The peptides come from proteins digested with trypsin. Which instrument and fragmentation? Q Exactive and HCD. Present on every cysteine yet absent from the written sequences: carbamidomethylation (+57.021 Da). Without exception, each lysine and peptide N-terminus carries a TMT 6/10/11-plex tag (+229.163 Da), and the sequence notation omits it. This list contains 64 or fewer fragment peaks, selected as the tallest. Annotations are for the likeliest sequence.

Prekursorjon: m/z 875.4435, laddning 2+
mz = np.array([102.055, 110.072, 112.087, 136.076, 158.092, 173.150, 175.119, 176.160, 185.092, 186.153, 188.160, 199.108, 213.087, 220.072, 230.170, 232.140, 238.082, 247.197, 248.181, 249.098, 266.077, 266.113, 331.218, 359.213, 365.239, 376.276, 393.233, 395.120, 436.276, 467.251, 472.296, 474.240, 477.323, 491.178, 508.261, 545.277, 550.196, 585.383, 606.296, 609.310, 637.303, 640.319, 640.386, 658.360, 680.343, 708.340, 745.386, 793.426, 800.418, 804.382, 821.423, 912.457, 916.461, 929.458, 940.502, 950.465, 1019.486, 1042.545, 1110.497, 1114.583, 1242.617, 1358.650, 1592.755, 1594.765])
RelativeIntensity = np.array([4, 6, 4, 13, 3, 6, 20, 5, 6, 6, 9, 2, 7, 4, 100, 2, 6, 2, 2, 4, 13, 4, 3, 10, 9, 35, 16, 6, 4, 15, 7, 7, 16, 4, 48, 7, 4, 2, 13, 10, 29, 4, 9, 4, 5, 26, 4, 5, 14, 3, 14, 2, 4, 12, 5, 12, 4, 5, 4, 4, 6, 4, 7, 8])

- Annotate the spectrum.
  - 376.28: y(1)
- 477.32: y(2)
- 640.39: y(3)
- 800.42: y(4)
- 929.46: y(5)
- 1042.55: y(6)
- 1242.62: y(8)
- 393.23: b(1)
- 508.26: b(2)
- 637.30: b(3)
- 708.34: b(4)
- 821.42: b(5)
- 950.47: b(6)
- 1110.50: b(7)
- 365.24: a(1)
- 609.31: a(3)
- 680.34: a(4)
- 793.43: a(5)
- 102.06: immonium E
- 136.08: immonium Y
- 230.17: tag ion

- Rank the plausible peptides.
  YDEAIECYTK
Confidence: firm
Alternative assignments: -

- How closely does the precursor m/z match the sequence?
  The calculated m/z equals 875.4421; accordingly, the error equals +1.6 ppm.

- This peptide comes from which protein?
  RNA polymerase II-associated protein 3 (Rpap3, Q9D706), residues 150 to 159.